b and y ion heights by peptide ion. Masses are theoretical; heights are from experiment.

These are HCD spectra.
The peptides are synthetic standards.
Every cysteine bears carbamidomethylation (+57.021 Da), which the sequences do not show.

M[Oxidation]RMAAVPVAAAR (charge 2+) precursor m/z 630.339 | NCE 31
175.119 73 y1
246.156 8 y2
304.144 13 b2
387.193 14 b7++
472.246 22 b9++
556.821 8 y11++
584.352 100 y6
676.327 37 b6
683.420 31 y7
754.457 41 y8
825.494 44 y9
872.448 10 b8
943.485 22 b9
956.535 100 y10
1014.522 8 b10
1085.559 14 b11

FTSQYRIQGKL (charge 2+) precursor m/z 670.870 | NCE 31
249.123 36 b2
260.197 15 y2
317.218 25 y3
546.812 48 y9++
597.336 30 y10++
605.322 24 b10++
783.378 20 b6
877.525 42 y7
896.462 14 b7
1024.521 48 b8
1081.542 35 b9
1092.616 100 y9

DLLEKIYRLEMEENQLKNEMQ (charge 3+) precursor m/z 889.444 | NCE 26
147.076 100 y1
229.118 39 b2
278.117 23 y2
342.202 20 b3
471.245 9 b4
637.361 14 b10++
649.297 20 y5
702.881 15 b11++
767.403 18 b12++
831.924 19 b13++
952.975 29 b15++
977.953 15 y15++
1009.517 18 b16++
1034.495 18 y16++
1073.564 18 b17++
1098.543 28 y17++
1163.064 20 y18++
1195.107 13 b19++
1260.627 24 b20++

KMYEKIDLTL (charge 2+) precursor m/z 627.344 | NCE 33
132.102 29 y1
233.150 100 y2
260.143 21 b2
423.206 25 b3
454.731 23 b7++
511.273 15 b8++
552.249 31 b4
680.344 26 b5
702.440 17 y6
793.428 30 b6
908.455 60 b7
994.546 63 y8
1021.539 37 b8
1125.586 26 y9

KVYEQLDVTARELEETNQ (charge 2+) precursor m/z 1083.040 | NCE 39
147.076 100 y1
228.171 51 b2
261.119 48 y2
362.167 14 y3
391.234 54 b3
520.277 17 b4
876.446 14 b7
1018.480 26 y8
1089.517 28 y9
1190.565 45 y10
1289.633 85 y11
1404.660 52 y12
1517.744 26 y13